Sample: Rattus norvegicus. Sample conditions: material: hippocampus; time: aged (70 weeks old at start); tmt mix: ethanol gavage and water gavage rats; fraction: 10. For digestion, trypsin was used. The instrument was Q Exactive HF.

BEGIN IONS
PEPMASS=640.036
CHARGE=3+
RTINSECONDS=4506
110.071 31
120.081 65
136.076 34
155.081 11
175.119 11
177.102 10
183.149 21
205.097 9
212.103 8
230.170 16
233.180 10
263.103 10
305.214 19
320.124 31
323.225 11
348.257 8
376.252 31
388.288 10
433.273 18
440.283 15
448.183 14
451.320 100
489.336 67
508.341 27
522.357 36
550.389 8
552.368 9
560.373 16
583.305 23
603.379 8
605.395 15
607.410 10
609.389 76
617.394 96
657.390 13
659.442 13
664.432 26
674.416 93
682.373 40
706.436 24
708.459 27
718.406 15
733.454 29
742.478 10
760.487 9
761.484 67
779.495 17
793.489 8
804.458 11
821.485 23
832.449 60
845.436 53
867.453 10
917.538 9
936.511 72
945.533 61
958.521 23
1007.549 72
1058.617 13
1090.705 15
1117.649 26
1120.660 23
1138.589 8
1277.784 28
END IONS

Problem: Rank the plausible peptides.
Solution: [+304.2071]-YDVYLINPQGK[+304.2071]
Confidence: very strong, 99%
Also possible: none in contention

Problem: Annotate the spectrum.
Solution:
y1 451.320
y2 508.341
y4 733.454
b2 583.305
b3 682.373
b4 845.436
b5 958.521
a1 440.283
Y immonium 136.076
cleaved tag 305.214

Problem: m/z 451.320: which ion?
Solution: m/z 451.320 = y1; the last residue (K), charge 1+.

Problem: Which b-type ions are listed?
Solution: b2, b3, b4 and b5.

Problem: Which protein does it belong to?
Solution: Methyl-CpG-binding protein 2 (Mecp2, Q00566), residues 120 to 130.